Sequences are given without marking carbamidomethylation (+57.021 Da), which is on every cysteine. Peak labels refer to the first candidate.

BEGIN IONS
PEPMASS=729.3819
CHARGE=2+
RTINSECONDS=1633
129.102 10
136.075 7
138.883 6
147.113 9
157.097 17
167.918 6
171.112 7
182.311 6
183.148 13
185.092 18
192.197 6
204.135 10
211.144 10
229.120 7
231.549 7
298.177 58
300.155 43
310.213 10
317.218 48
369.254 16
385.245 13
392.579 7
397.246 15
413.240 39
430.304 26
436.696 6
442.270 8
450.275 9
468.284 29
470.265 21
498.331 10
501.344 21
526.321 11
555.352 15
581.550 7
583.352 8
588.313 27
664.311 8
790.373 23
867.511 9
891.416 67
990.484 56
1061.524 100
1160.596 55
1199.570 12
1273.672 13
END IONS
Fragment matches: a2 157.097, int(VA) 171.112, int(PI-CO) 183.148, b2 185.092, int(PI) 211.144, b3 298.177, int(PIV) 310.213, b4 397.246, b5-H2O 450.275, b5 468.284, y5 588.313, y7 790.373, y8 891.416, y9 990.484, y10 1061.524, y11 1160.596, y12 1273.672
What it could be:
1. SPIVAVTSDEQVGR, probability 99%
Theoretical neutral mass: 1456.7522 Da; Precursor error: -2.0 ppm

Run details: Digest: trypsin. MS instrument: Q Exactive HF | fragmentation: HCD.